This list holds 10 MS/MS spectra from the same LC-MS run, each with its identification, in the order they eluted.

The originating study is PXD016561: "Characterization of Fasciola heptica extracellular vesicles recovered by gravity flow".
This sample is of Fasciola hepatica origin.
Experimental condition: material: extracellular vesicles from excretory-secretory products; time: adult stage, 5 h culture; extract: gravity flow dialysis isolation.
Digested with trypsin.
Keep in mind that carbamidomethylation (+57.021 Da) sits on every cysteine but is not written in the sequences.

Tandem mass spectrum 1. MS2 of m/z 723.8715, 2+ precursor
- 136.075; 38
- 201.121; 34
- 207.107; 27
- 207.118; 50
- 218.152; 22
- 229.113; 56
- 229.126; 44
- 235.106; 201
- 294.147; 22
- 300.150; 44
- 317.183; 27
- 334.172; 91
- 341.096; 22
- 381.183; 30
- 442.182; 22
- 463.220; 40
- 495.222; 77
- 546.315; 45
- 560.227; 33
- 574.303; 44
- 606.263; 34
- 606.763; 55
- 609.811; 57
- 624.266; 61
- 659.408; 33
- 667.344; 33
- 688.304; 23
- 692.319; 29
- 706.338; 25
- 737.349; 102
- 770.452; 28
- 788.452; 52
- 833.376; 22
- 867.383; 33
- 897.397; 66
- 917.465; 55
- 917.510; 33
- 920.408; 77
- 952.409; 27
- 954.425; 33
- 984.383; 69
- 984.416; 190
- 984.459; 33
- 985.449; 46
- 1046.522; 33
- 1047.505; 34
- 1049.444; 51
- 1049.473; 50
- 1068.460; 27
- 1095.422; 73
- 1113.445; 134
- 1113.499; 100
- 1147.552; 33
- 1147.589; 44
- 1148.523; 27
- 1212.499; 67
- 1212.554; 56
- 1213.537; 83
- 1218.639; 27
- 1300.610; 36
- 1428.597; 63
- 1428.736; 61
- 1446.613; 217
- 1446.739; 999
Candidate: LDATEEEIKEAAK
Est. probability: 90%
Taxon: Fasciola hepatica
Ions assigned:
- 136.075; 38 <?>
- 201.121; 34 <a2+>
- 207.107; 27 <?>
- 207.118; 50 <?>
- 218.152; 22 <y2+>
- 229.113; 56 <?>
- 229.126; 44 <?>
- 235.106; 201 <?>
- 294.147; 22 <?>
- 300.150; 44 <b3+>
- 317.183; 27 <?>
- 334.172; 91 <?>
- 341.096; 22 <?>
- 381.183; 30 <?>
- 442.182; 22 <?>
- 463.220; 40 <?>
- 495.222; 77 <?>
- 546.315; 45 <y5+>
- 560.227; 33 <?>
- 574.303; 44 <y10++>
- 606.263; 34 <?>
- 606.763; 55 <?>
- 609.811; 57 <y11++>
- 624.266; 61 <?>
- 659.408; 33 <y6+>
- 667.344; 33 <?>
- 688.304; 23 <?>
- 692.319; 29 <?>
- 706.338; 25 <?>
- 737.349; 102 <?>
- 770.452; 28 <y7-H2O+>
- 788.452; 52 <y7+>
- 833.376; 22 <?>
- 867.383; 33 <?>
- 897.397; 66 <?>
- 917.465; 55 <?>
- 917.510; 33 <y8+>
- 920.408; 77 <?>
- 952.409; 27 <?>
- 954.425; 33 <?>
- 984.383; 69 <?>
- 984.416; 190 <?>
- 984.459; 33 <?>
- 985.449; 46 <?>
- 1046.522; 33 <y9+>
- 1047.505; 34 <?>
- 1049.444; 51 <?>
- 1049.473; 50 <?>
- 1068.460; 27 <?>
- 1095.422; 73 <?>
- 1113.445; 134 <?>
- 1113.499; 100 <?>
- 1147.552; 33 <?>
- 1147.589; 44 <y10+>
- 1148.523; 27 <?>
- 1212.499; 67 <?>
- 1212.554; 56 <b11-NH3+>
- 1213.537; 83 <?>
- 1218.639; 27 <y11+>
- 1300.610; 36 <b12+>
- 1428.597; 63 <?>
- 1428.736; 61 <?>
- 1446.613; 217 <?>
- 1446.739; 999 <p+>
Apparently also in the isolation window: AYVESCLENSM[+15.9949]K/2 at m/z 723.82, with b2+ 235.106; y2+ 294.147; y3+ 381.183; b4+ 463.220; y4+ 495.222; y5+ 624.266; y6+ 737.349; b8+ 952.409; y8+ 984.416

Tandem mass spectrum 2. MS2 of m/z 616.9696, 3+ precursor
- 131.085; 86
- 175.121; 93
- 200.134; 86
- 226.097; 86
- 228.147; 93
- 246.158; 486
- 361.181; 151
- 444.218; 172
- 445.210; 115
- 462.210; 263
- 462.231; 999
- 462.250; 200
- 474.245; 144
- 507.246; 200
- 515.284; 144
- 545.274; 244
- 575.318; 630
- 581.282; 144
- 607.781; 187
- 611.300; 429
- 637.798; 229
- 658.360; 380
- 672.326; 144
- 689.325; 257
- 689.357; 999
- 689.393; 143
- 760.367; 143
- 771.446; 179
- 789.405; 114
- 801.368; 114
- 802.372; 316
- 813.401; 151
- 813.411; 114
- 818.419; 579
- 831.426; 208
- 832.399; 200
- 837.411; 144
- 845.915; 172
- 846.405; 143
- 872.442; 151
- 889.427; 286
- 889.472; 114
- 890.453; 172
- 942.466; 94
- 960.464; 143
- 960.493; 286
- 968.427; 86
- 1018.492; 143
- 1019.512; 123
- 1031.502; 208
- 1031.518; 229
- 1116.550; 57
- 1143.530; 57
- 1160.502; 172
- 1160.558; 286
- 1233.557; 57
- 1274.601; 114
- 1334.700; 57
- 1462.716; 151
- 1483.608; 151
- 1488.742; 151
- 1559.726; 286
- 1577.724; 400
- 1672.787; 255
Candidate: ASIDKTSQEAENLTDAR
Est. probability: 99%
Taxon: Fasciola hepatica
Ions assigned:
- 131.085; 86 <?>
- 175.121; 93 <y1+>
- 200.134; 86 <?>
- 226.097; 86 <?>
- 228.147; 93 <y2-H2O+>
- 246.158; 486 <y2+>
- 361.181; 151 <y3+>
- 444.218; 172 <y4-H2O+>
- 445.210; 115 <y4-NH3+>
- 462.210; 263 <?>
- 462.231; 999 <y4+>
- 462.250; 200 <?>
- 474.245; 144 <?>
- 507.246; 200 <b10-H2O++>
- 515.284; 144 <b5+>
- 545.274; 244 <?>
- 575.318; 630 <y5+>
- 581.282; 144 <?>
- 607.781; 187 <?>
- 611.300; 429 <p-NH3+++>
- 637.798; 229 <b12++>
- 658.360; 380 <?>
- 672.326; 144 <y6-NH3+>
- 689.325; 257 <?>
- 689.357; 999 <y6+>
- 689.393; 143 <?>
- 760.367; 143 <?>
- 771.446; 179 <?>
- 789.405; 114 <?>
- 801.368; 114 <y7-NH3+>
- 802.372; 316 <b15++>
- 813.401; 151 <?>
- 813.411; 114 <b8-H2O+>
- 818.419; 579 <?>
- 831.426; 208 <b8+>
- 832.399; 200 <?>
- 837.411; 144 <y15-NH3++>
- 845.915; 172 <y15++>
- 846.405; 143 <?>
- 872.442; 151 <?>
- 889.427; 286 <y8+>
- 889.472; 114 <?>
- 890.453; 172 <?>
- 942.466; 94 <b9-H2O+>
- 960.464; 143 <b9+>
- 960.493; 286 <?>
- 968.427; 86 <?>
- 1018.492; 143 <y9+>
- 1019.512; 123 <?>
- 1031.502; 208 <b10+>
- 1031.518; 229 <?>
- 1116.550; 57 <?>
- 1143.530; 57 <b11-NH3+>
- 1160.502; 172 <?>
- 1160.558; 286 <b11+>
- 1233.557; 57 <y11+>
- 1274.601; 114 <b12+>
- 1334.700; 57 <?>
- 1462.716; 151 <y13+>
- 1483.608; 151 <?>
- 1488.742; 151 <b14+>
- 1559.726; 286 <y14-H2O+>
- 1577.724; 400 <y14+>
- 1672.787; 255 <y15-H2O+>

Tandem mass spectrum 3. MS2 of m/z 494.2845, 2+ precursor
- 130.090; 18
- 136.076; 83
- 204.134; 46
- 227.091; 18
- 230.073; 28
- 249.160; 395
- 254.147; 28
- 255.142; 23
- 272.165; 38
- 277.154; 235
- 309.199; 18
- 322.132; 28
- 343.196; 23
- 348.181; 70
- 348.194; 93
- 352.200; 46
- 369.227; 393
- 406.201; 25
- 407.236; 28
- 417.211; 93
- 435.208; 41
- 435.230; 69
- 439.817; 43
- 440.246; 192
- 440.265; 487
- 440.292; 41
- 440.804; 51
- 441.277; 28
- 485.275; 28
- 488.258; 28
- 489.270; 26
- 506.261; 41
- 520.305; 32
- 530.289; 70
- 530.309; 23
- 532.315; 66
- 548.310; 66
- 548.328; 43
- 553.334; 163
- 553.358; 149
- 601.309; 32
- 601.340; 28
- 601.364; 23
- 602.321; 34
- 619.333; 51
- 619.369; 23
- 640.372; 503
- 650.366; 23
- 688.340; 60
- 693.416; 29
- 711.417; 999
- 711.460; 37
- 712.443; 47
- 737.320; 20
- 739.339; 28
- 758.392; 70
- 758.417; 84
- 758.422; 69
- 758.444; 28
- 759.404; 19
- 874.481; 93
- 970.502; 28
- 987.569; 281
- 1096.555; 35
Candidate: LYASIAPPR
Est. probability: 99%
Taxon: Fasciola hepatica
Ions assigned:
- 130.090; 18 <?>
- 136.076; 83 <immonium Y>
- 204.134; 46 <?>
- 227.091; 18 <?>
- 230.073; 28 <?>
- 249.160; 395 <a2+>
- 254.147; 28 <?>
- 255.142; 23 <y2-NH3+>
- 272.165; 38 <?>
- 277.154; 235 <b2+>
- 309.199; 18 <?>
- 322.132; 28 <?>
- 343.196; 23 <ASIA internal>
- 348.181; 70 <?>
- 348.194; 93 <b3+>
- 352.200; 46 <y3-NH3+>
- 369.227; 393 <y3+>
- 406.201; 25 <?>
- 407.236; 28 <?>
- 417.211; 93 <b4-H2O+>
- 435.208; 41 <?>
- 435.230; 69 <b4+>
- 439.817; 43 <?>
- 440.246; 192 <?>
- 440.265; 487 <y4+>
- 440.292; 41 <?>
- 440.804; 51 <?>
- 441.277; 28 <?>
- 485.275; 28 <p-H2O++>
- 488.258; 28 <?>
- 489.270; 26 <?>
- 506.261; 41 <?>
- 520.305; 32 <?>
- 530.289; 70 <b5-H2O+>
- 530.309; 23 <?>
- 532.315; 66 <?>
- 548.310; 66 <b5+>
- 548.328; 43 <?>
- 553.334; 163 <?>
- 553.358; 149 <?>
- 601.309; 32 <?>
- 601.340; 28 <b6-H2O+>
- 601.364; 23 <?>
- 602.321; 34 <?>
- 619.333; 51 <b6+>
- 619.369; 23 <?>
- 640.372; 503 <y6+>
- 650.366; 23 <?>
- 688.340; 60 <?>
- 693.416; 29 <y7-H2O+>
- 711.417; 999 <y7+>
- 711.460; 37 <?>
- 712.443; 47 <?>
- 737.320; 20 <?>
- 739.339; 28 <?>
- 758.392; 70 <?>
- 758.417; 84 <?>
- 758.422; 69 <?>
- 758.444; 28 <?>
- 759.404; 19 <?>
- 874.481; 93 <y8+>
- 970.502; 28 <?>
- 987.569; 281 <p+>
- 1096.555; 35 <?>

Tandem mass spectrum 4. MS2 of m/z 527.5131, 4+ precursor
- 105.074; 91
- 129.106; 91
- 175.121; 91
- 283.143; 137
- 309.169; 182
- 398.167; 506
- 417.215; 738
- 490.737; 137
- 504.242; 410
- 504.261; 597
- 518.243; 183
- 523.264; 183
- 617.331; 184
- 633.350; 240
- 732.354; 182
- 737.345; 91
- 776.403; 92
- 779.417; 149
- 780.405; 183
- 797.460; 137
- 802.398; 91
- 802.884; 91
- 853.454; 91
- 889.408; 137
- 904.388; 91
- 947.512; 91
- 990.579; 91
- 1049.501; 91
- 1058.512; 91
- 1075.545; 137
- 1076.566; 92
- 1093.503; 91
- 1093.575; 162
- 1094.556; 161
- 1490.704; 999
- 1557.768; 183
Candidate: FGLESHAHTIPNADLSGGQR
Est. probability: 90%
Taxon: Fasciola hepatica
Ions assigned:
- 105.074; 91 <?>
- 129.106; 91 <?>
- 175.121; 91 <y1+>
- 283.143; 137 <PNA internal>
- 309.169; 182 <y6++>
- 398.167; 506 <PNAD internal>
- 417.215; 738 <y4+>
- 490.737; 137 <b9++>
- 504.242; 410 <?>
- 504.261; 597 <y5+>
- 518.243; 183 <?>
- 523.264; 183 <p-NH3++++>
- 617.331; 184 <y6+>
- 633.350; 240 <?>
- 732.354; 182 <y7+>
- 737.345; 91 <b14-NH3++>
- 776.403; 92 <?>
- 779.417; 149 <?>
- 780.405; 183 <?>
- 797.460; 137 <?>
- 802.398; 91 <b15++>
- 802.884; 91 <?>
- 853.454; 91 <?>
- 889.408; 137 <?>
- 904.388; 91 <?>
- 947.512; 91 <?>
- 990.579; 91 <?>
- 1049.501; 91 <?>
- 1058.512; 91 <?>
- 1075.545; 137 <b10-H2O+>
- 1076.566; 92 <?>
- 1093.503; 91 <?>
- 1093.575; 162 <?>
- 1094.556; 161 <?>
- 1490.704; 999 <b14+>
- 1557.768; 183 <?>

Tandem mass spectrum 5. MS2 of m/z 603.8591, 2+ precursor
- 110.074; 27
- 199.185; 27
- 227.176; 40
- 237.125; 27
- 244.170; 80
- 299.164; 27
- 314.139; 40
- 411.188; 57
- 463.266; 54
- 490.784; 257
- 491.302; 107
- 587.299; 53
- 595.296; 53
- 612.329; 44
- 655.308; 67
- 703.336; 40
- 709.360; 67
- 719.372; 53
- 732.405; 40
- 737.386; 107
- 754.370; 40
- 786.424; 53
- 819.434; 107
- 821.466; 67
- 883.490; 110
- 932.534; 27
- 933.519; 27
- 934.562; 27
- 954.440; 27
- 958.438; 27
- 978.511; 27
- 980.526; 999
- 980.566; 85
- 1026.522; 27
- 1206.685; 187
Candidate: ILPPDTVGGLPK
Est. probability: 90%
Ions assigned:
- 110.074; 27 <?>
- 199.185; 27 <?>
- 227.176; 40 <b2+>
- 237.125; 27 <?>
- 244.170; 80 <y2+>
- 299.164; 27 <?>
- 314.139; 40 <?>
- 411.188; 57 <PPDT internal>
- 463.266; 54 <?>
- 490.784; 257 <y10++>
- 491.302; 107 <?>
- 587.299; 53 <?>
- 595.296; 53 <?>
- 612.329; 44 <?>
- 655.308; 67 <?>
- 703.336; 40 <?>
- 709.360; 67 <?>
- 719.372; 53 <?>
- 732.405; 40 <?>
- 737.386; 107 <?>
- 754.370; 40 <?>
- 786.424; 53 <y8+>
- 819.434; 107 <?>
- 821.466; 67 <?>
- 883.490; 110 <y9+>
- 932.534; 27 <?>
- 933.519; 27 <?>
- 934.562; 27 <?>
- 954.440; 27 <?>
- 958.438; 27 <?>
- 978.511; 27 <?>
- 980.526; 999 <y10+>
- 980.566; 85 <?>
- 1026.522; 27 <?>
- 1206.685; 187 <?>

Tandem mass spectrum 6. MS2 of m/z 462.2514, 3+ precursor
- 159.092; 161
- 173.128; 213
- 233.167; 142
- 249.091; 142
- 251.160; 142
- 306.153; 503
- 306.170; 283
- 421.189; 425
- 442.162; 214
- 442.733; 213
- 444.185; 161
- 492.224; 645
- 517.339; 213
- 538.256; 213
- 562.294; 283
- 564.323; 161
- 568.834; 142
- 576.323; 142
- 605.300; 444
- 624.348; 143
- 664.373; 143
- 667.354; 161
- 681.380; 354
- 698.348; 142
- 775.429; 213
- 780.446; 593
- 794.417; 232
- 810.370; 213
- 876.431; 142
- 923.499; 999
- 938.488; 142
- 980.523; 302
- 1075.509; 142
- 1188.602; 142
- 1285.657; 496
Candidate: VPLHYGILADMR
Est. probability: 99%
Taxon: Fasciola hepatica
Ions assigned:
- 159.092; 161 <?>
- 173.128; 213 <?>
- 233.167; 142 <?>
- 249.091; 142 <?>
- 251.160; 142 <?>
- 306.153; 503 <?>
- 306.170; 283 <?>
- 421.189; 425 <y3+>
- 442.162; 214 <?>
- 442.733; 213 <?>
- 444.185; 161 <?>
- 492.224; 645 <y4+>
- 517.339; 213 <?>
- 538.256; 213 <?>
- 562.294; 283 <?>
- 564.323; 161 <?>
- 568.834; 142 <?>
- 576.323; 142 <?>
- 605.300; 444 <y5+>
- 624.348; 143 <?>
- 664.373; 143 <?>
- 667.354; 161 <b6+>
- 681.380; 354 <?>
- 698.348; 142 <?>
- 775.429; 213 <?>
- 780.446; 593 <b7+>
- 794.417; 232 <?>
- 810.370; 213 <?>
- 876.431; 142 <?>
- 923.499; 999 <?>
- 938.488; 142 <y8+>
- 980.523; 302 <?>
- 1075.509; 142 <?>
- 1188.602; 142 <y10+>
- 1285.657; 496 <y11+>

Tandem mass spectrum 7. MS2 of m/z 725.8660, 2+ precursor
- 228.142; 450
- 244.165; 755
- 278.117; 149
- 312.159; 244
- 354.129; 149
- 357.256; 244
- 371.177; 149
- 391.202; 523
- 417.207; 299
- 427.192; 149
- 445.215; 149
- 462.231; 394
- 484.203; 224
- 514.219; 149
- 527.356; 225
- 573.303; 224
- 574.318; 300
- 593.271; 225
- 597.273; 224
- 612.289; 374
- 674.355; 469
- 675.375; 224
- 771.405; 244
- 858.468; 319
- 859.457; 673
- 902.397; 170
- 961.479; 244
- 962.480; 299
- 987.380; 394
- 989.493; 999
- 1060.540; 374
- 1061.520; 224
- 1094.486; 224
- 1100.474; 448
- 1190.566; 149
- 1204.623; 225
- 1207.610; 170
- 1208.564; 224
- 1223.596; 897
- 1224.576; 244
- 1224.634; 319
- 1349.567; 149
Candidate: INYAMSEDGLLPK
Est. probability: 99%
Taxon: Fasciola hepatica
Ions assigned:
- 228.142; 450 <?>
- 244.165; 755 <y2+>
- 278.117; 149 <?>
- 312.159; 244 <?>
- 354.129; 149 <?>
- 357.256; 244 <y3+>
- 371.177; 149 <?>
- 391.202; 523 <b3+>
- 417.207; 299 <?>
- 427.192; 149 <?>
- 445.215; 149 <b4-NH3+>
- 462.231; 394 <b4+>
- 484.203; 224 <?>
- 514.219; 149 <?>
- 527.356; 225 <y5+>
- 573.303; 224 <?>
- 574.318; 300 <?>
- 593.271; 225 <b5+>
- 597.273; 224 <?>
- 612.289; 374 <?>
- 674.355; 469 <?>
- 675.375; 224 <?>
- 771.405; 244 <?>
- 858.468; 319 <y8+>
- 859.457; 673 <?>
- 902.397; 170 <?>
- 961.479; 244 <?>
- 962.480; 299 <?>
- 987.380; 394 <?>
- 989.493; 999 <y9+>
- 1060.540; 374 <y10+>
- 1061.520; 224 <?>
- 1094.486; 224 <b10+>
- 1100.474; 448 <?>
- 1190.566; 149 <?>
- 1204.623; 225 <?>
- 1207.610; 170 <?>
- 1208.564; 224 <?>
- 1223.596; 897 <y11+>
- 1224.576; 244 <?>
- 1224.634; 319 <?>
- 1349.567; 149 <?>

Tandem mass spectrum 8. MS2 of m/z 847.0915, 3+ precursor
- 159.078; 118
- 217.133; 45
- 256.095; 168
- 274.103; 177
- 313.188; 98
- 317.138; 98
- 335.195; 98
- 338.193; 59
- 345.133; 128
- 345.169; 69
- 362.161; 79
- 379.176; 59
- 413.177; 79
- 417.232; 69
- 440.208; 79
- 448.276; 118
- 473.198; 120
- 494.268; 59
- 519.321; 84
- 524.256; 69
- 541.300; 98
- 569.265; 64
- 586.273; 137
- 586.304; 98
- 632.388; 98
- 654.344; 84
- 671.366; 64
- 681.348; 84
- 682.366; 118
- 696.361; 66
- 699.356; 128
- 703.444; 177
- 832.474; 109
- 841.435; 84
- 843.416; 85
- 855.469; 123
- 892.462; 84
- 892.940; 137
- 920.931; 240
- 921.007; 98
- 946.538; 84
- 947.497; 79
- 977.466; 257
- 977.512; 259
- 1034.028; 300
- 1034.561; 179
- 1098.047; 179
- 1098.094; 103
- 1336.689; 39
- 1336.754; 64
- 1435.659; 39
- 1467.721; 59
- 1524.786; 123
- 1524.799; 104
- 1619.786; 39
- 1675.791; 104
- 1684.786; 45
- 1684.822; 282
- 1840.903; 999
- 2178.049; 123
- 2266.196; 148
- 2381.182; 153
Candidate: GTDAQLLGVCGMDKFNEALALTSK
Est. probability: 99%
Ions assigned:
- 159.078; 118 <b2+>
- 217.133; 45 <?>
- 256.095; 168 <b3-H2O+>
- 274.103; 177 <b3+>
- 313.188; 98 <AQL internal>
- 317.138; 98 <?>
- 335.195; 98 <y3+>
- 338.193; 59 <?>
- 345.133; 128 <?>
- 345.169; 69 <?>
- 362.161; 79 <?>
- 379.176; 59 <?>
- 413.177; 79 <?>
- 417.232; 69 <?>
- 440.208; 79 <?>
- 448.276; 118 <y4+>
- 473.198; 120 <b5+>
- 494.268; 59 <?>
- 519.321; 84 <y5+>
- 524.256; 69 <?>
- 541.300; 98 <?>
- 569.265; 64 <b6-NH3+>
- 586.273; 137 <b6+>
- 586.304; 98 <?>
- 632.388; 98 <y6+>
- 654.344; 84 <?>
- 671.366; 64 <?>
- 681.348; 84 <b7-H2O+>
- 682.366; 118 <?>
- 696.361; 66 <?>
- 699.356; 128 <b7+>
- 703.444; 177 <y7+>
- 832.474; 109 <y8+>
- 841.435; 84 <?>
- 843.416; 85 <?>
- 855.469; 123 <b9+>
- 892.462; 84 <?>
- 892.940; 137 <?>
- 920.931; 240 <?>
- 921.007; 98 <?>
- 946.538; 84 <y9+>
- 947.497; 79 <?>
- 977.466; 257 <?>
- 977.512; 259 <?>
- 1034.028; 300 <y19++>
- 1034.561; 179 <?>
- 1098.047; 179 <y20++>
- 1098.094; 103 <?>
- 1336.689; 39 <y12+>
- 1336.754; 64 <?>
- 1435.659; 39 <?>
- 1467.721; 59 <?>
- 1524.786; 123 <y14+>
- 1524.799; 104 <?>
- 1619.786; 39 <?>
- 1675.791; 104 <?>
- 1684.786; 45 <y15+>
- 1684.822; 282 <?>
- 1840.903; 999 <y17+>
- 2178.049; 123 <?>
- 2266.196; 148 <y21+>
- 2381.182; 153 <y22+>

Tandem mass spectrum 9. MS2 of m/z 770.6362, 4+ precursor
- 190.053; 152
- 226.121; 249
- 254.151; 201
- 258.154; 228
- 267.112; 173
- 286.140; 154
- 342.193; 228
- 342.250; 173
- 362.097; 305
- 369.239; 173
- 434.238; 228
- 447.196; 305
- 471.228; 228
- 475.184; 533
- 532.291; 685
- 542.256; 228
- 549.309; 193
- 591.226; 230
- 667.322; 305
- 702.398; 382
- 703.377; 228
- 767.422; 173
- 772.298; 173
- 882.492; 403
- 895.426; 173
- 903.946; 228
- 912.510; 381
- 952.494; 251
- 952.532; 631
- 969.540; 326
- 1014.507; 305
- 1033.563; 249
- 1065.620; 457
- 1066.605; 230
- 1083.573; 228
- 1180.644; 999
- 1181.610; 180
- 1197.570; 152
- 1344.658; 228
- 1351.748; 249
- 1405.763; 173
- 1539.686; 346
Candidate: VLEELGIEMSNEMAGAPQPNGPLGIGASAAR
Est. probability: 90%
Taxon: Fasciola hepatica
Ions assigned:
- 190.053; 152 <?>
- 226.121; 249 <PQ internal>
- 254.151; 201 <?>
- 258.154; 228 <?>
- 267.112; 173 <?>
- 286.140; 154 <?>
- 342.193; 228 <?>
- 342.250; 173 <?>
- 362.097; 305 <?>
- 369.239; 173 <?>
- 434.238; 228 <?>
- 447.196; 305 <?>
- 471.228; 228 <?>
- 475.184; 533 <?>
- 532.291; 685 <y6+>
- 542.256; 228 <?>
- 549.309; 193 <?>
- 591.226; 230 <?>
- 667.322; 305 <?>
- 702.398; 382 <y8+>
- 703.377; 228 <y15++>
- 767.422; 173 <y17++>
- 772.298; 173 <?>
- 882.492; 403 <?>
- 895.426; 173 <?>
- 903.946; 228 <?>
- 912.510; 381 <y10+>
- 952.494; 251 <?>
- 952.532; 631 <y11-NH3+>
- 969.540; 326 <y11+>
- 1014.507; 305 <b9+>
- 1033.563; 249 <?>
- 1065.620; 457 <?>
- 1066.605; 230 <?>
- 1083.573; 228 <y12+>
- 1180.644; 999 <y13+>
- 1181.610; 180 <?>
- 1197.570; 152 <b11-H2O+>
- 1344.658; 228 <b12+>
- 1351.748; 249 <?>
- 1405.763; 173 <y15+>
- 1539.686; 346 <?>

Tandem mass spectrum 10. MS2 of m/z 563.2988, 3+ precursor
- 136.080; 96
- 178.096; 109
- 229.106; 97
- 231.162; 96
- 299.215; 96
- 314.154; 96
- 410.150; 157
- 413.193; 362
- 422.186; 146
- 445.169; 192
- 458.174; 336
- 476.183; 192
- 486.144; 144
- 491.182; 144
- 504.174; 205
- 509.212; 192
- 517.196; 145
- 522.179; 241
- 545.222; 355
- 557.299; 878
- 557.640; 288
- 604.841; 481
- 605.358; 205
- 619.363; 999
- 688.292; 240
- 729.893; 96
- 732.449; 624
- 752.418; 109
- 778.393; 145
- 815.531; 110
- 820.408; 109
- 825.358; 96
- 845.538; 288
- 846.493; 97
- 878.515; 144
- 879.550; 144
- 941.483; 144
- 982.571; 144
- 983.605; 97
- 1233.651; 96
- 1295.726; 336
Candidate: QTYSPEHLISMILR
Est. probability: 99%
Taxon: Fasciola hepatica
Ions assigned:
- 136.080; 96 <?>
- 178.096; 109 <?>
- 229.106; 97 <?>
- 231.162; 96 <?>
- 299.215; 96 <?>
- 314.154; 96 <?>
- 410.150; 157 <?>
- 413.193; 362 <?>
- 422.186; 146 <b7++>
- 445.169; 192 <?>
- 458.174; 336 <?>
- 476.183; 192 <?>
- 486.144; 144 <?>
- 491.182; 144 <?>
- 504.174; 205 <?>
- 509.212; 192 <?>
- 517.196; 145 <?>
- 522.179; 241 <?>
- 545.222; 355 <?>
- 557.299; 878 <p-H2O+++>
- 557.640; 288 <?>
- 604.841; 481 <y10++>
- 605.358; 205 <?>
- 619.363; 999 <y5+>
- 688.292; 240 <b6-H2O+>
- 729.893; 96 <y12++>
- 732.449; 624 <y6+>
- 752.418; 109 <?>
- 778.393; 145 <?>
- 815.531; 110 <?>
- 820.408; 109 <?>
- 825.358; 96 <b7-H2O+>
- 845.538; 288 <y7+>
- 846.493; 97 <?>
- 878.515; 144 <?>
- 879.550; 144 <?>
- 941.483; 144 <?>
- 982.571; 144 <y8+>
- 983.605; 97 <?>
- 1233.651; 96 <?>
- 1295.726; 336 <y11+>